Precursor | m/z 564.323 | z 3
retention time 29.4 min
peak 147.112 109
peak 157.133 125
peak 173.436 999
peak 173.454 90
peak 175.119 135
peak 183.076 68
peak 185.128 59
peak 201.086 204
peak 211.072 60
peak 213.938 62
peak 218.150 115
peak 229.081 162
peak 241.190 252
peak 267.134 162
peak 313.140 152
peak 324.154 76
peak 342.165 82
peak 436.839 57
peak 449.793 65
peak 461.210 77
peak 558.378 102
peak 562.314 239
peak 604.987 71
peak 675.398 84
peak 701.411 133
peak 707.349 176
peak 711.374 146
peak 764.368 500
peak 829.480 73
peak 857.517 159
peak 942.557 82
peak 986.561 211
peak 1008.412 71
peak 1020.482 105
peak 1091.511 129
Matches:
1) [Delta:H(2)C(2)]-DSIIIHEGELAALKR [more likely than not]
Labelled peaks: 175.119 y(1) +R; 857.517 y(8); 986.561 y(9) +E; 562.314 y(10)^2 +H; 675.398 y(12)^2 +II; 229.081 b(2) +[Delta:H(2)C(2)]-DS; 342.165 b(3) +I; 211.072 b(2)-H2O; 324.154 b(3)-H2O; 201.086 a(2)

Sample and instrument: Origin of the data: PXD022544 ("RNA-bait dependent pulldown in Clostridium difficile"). The sample was taken from Clostridioides difficile 630. Conditions of this sample: strain: 630; material: cell lysate; extract: RNA-bait pull-down eluate (streptavidin beads). Digest: trypsin. The mass spectrometer used was Orbitrap Fusion, with HCD as the fragmentation method.